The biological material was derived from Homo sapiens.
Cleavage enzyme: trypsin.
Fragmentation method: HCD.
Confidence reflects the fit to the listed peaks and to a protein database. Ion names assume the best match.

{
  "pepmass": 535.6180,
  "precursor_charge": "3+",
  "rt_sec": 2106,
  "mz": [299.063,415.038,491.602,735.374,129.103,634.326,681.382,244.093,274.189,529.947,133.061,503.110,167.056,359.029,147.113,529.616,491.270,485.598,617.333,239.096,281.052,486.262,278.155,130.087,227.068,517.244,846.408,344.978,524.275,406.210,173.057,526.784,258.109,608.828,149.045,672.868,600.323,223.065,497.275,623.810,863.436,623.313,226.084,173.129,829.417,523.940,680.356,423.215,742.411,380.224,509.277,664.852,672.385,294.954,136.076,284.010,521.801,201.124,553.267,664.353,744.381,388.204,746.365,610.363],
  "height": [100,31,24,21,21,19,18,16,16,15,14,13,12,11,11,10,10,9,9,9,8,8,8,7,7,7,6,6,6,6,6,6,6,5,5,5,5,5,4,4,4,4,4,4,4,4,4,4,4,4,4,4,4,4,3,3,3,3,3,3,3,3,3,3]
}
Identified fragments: y6 = 735.374 | y1-H2O = 129.103 | y5 = 634.326 | y11^2 = 681.382 | b2 = 244.093 | parent-NH3^3 = 529.947 | y1 = 147.113 | parent-H2O^3 = 529.616 | y10^2 = 617.333 | b8^2 = 486.262 | y2 = 278.155 | y1-NH3 = 130.087 | b2-NH3 = 227.068 | y4-H2O = 517.244 | y7-NH3 = 846.408 | y3 = 406.210 | b9-H2O^2 = 526.784 | y11-NH3^2 = 672.868 | b10^2 = 600.323 | y12^3 = 497.275 | y7 = 863.436 | b2-H2O = 226.084 | y7-H2O^2 = 423.215 | b6 = 742.411 | b11^2 isotope = 664.852 | b11^2 = 664.353 | y3-H2O = 388.204
Match: DQKKLEQTVEQMK
Assignment confidence: 99%
Other possibilities: n/a
PTMs: none
Molecular formula: C67H117N19O24S
Theoretical neutral mass: 1603.8240 Da
Explained intensity: 39%
Taxon: Homo sapiens
Precursor neutral mass: 1603.832 Da
Order not shown by the fragments: K4-E6, V9-E10